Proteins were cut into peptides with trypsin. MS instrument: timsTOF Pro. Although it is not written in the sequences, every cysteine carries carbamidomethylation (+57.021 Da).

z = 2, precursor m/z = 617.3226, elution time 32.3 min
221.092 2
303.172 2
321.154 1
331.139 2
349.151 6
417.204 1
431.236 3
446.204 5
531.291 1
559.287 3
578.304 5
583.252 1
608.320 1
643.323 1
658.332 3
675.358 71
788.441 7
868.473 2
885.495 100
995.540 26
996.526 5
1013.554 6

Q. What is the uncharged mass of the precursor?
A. The value is 1232.631 Da, the product of (m/z − 1.00728) and 2.

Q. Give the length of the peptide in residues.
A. The peptide is 11 residues long.

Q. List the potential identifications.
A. GYQPIPFQAGR (confidence 0.99)

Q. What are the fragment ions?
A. b2 (221.092), a3 (321.154), b3-H2O (331.139), b3 (349.151), y4 (431.236), b4 (446.204), a5 (531.291), b5 (559.287), y5 (578.304), parent-H2O++ (608.320), y6-NH3 (658.332), y6 (675.358), y7 (788.441), y8-NH3 (868.473), y8 (885.495), y9-NH3 (996.526), y9 (1013.554)

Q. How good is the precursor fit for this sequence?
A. theoretical_mz=617.3224; error=+0.4 ppm.

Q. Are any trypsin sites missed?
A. No missed sites.